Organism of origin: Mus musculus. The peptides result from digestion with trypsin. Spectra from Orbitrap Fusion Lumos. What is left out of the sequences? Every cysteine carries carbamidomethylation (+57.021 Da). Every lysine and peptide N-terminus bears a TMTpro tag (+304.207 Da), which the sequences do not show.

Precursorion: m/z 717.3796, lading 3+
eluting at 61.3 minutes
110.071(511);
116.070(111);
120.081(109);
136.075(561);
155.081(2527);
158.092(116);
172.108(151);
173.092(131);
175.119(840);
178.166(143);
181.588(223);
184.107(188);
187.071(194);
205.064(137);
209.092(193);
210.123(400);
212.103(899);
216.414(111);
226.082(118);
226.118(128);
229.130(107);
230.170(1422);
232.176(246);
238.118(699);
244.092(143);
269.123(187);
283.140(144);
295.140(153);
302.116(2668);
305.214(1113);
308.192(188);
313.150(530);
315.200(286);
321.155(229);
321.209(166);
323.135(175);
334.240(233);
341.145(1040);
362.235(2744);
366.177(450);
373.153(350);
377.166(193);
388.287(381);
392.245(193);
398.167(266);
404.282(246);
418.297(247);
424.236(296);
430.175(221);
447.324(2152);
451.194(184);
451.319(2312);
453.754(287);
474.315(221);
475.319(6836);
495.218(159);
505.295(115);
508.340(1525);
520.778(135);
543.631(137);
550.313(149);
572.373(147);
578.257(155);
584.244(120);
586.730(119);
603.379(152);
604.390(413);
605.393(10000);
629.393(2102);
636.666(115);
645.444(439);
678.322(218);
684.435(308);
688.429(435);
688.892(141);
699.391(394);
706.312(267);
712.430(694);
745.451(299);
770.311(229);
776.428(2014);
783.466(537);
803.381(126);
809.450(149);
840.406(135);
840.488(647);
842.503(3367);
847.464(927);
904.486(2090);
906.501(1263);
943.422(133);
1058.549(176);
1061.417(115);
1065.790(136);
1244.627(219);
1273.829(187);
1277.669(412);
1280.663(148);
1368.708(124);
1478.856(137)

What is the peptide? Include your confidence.
GIPGM[Oxidation]AGPGGEPGM[Oxidation]PGK
Probability correct: 99%

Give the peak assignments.
605.39 is y3+, 475.32 is b2+, 842.50 is y6-CH4SO+, 362.24 is b1+, 302.12 is PGM[Oxidation] internal, 155.08 is PG internal, 451.32 is y1+, 447.32 is a2+, 629.39 is b4+, 904.49 is b7+, 776.43 is b5+, 508.34 is y2+, 906.50 is y6+, 305.21 is whole tag, 341.15 is PGGE internal, 847.46 is b6+, 212.10 is GPG internal, 712.43 is b5-CH4SO+, 840.49 is b7-CH4SO+, 783.47 is b6-CH4SO+, 688.43 is y4-CH4SO+, 373.15 is PGM[Oxidation]A internal, 745.45 is y5-CH4SO+, 453.75 is y6++, 334.24 is a1+, 430.18 is PGM[Oxidation]AG internal, 1244.63 is b11+, 187.07 is GE internal, 269.12 is GPGG internal, 495.22 is PGGEPG internal, 809.45 is y5+, 572.37 is b3+, 283.14 is AGPG internal, 244.09 is GGE internal, 205.06 is GM[Oxidation] internal, 226.12 is AGP internal, 226.08 is GGE-H2O internal

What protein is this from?
Collagen, type IX, alpha 3 (Col9a3, A2ACT7), residues 285 to 301.

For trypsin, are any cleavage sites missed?
No missed sites.

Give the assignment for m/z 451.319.
m/z 451.319, ion y1+, the last residue (K), charge 1+.